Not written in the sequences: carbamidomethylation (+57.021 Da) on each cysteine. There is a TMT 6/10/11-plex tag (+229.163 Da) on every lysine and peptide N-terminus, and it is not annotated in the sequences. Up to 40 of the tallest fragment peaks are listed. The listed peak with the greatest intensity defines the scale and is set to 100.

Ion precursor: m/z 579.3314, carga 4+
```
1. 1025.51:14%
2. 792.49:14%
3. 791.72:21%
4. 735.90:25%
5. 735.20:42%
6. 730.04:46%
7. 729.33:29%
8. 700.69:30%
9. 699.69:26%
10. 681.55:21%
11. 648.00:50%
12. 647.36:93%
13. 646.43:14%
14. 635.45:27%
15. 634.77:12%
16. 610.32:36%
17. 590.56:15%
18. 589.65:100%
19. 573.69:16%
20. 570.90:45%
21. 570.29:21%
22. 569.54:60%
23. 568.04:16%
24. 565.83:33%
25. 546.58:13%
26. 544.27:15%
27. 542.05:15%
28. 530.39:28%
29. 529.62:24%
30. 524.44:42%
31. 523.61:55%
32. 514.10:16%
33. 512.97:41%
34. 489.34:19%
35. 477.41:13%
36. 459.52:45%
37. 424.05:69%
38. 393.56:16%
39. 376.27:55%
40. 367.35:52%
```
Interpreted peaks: 367.35 y2^2, 376.27 y1, 424.05 y3^2, 459.52 y4^2, 477.41 b6^2, 512.97 b7^2, 569.54 b8^2, 589.65 y6^2, 634.77 b9^2, 681.55 y8^2, 699.69 b10^2, 735.20 b11^2, 791.72 b12^2
Likeliest peptide: SYLNMDAIMEAIKK
How sure: 0.99
Could also be: none
PTMs: only the fixed ones
Chemical formula: C95[13C]12H179N20[15N]3O28S2
Mass error: -3.5 ppm
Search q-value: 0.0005
Source protein: Propionyl-CoA carboxylase alpha chain, mitochondrial (Pcca, P14882)
Position in protein: 129-142

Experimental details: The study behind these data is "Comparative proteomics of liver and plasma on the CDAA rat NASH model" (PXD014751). Origin (species): Rattus norvegicus. Conditions of this sample: strain: Han Wistar (RjHan:WI); time: 12 weeks on diet; diet: CDAA and CSAA animals mixed in one TMT plex. Proteolysis: trypsin. Tandem mass spectra were obtained on Orbitrap Fusion Lumos by means of CID fragmentation. Fragment tolerance: 0.5 m/z.